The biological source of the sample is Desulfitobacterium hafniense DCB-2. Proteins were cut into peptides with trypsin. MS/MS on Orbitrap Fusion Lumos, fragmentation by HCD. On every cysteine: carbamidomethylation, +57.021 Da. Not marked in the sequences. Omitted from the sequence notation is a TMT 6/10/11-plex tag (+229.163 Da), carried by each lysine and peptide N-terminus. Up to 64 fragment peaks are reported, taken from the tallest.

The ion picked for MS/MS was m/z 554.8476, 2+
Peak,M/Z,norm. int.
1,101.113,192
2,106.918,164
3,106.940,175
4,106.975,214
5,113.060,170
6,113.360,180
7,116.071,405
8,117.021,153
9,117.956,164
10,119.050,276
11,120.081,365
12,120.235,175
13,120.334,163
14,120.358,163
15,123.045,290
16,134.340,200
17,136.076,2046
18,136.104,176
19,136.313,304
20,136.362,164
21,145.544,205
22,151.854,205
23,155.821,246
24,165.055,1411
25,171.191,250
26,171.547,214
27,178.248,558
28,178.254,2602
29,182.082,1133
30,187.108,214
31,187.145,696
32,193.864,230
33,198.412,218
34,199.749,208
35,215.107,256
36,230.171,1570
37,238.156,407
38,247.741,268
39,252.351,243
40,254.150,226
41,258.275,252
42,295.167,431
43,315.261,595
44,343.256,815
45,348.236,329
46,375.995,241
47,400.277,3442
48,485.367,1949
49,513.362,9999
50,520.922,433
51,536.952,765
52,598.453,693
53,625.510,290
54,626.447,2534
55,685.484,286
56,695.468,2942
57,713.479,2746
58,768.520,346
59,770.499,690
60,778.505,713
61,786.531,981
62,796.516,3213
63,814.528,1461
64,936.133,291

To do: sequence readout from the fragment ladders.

The neutral mass calculated from the precursor m/z 554.8476 and charge 2+ is 1107.681 Da.

In the b series, reading runs from the N-terminus and begins at a proton (1.007):
b1 343.256: +342.249 = L/I with the terminal +229.16
b2 400.277: +57.021 = G
b3 513.362: +113.085 = L/I
b4 626.447: +113.085 = L/I
b5 713.479: +87.032 = S
b6 814.528: +101.049 = T
The last b ion falls 276.15 short of MH+ minus water, which corresponds to a gap that could be L/I + Y

The steps fix LGLLST[gap 276.15], where a mass stands for residues that they leave open. Each L may be isoleucine.

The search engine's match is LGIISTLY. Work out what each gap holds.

276.15 = LY (calculated 276.147)
The peptide's calculated mass is 1107.674 Da.

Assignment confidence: secure
Fragment matches: 136.076 -> Y immonium | 182.082 -> y1 | 230.171 -> cleaved tag | 295.167 -> y2 | 315.261 -> a1 | 343.256 -> b1 | 400.277 -> b2 | 485.367 -> a3 | 513.362 -> b3 | 598.453 -> a4 | 626.447 -> b4 | 685.484 -> a5 | 695.468 -> b5-H2O | 713.479 -> b5 | 786.531 -> a6 | 796.516 -> b6-H2O | 814.528 -> b6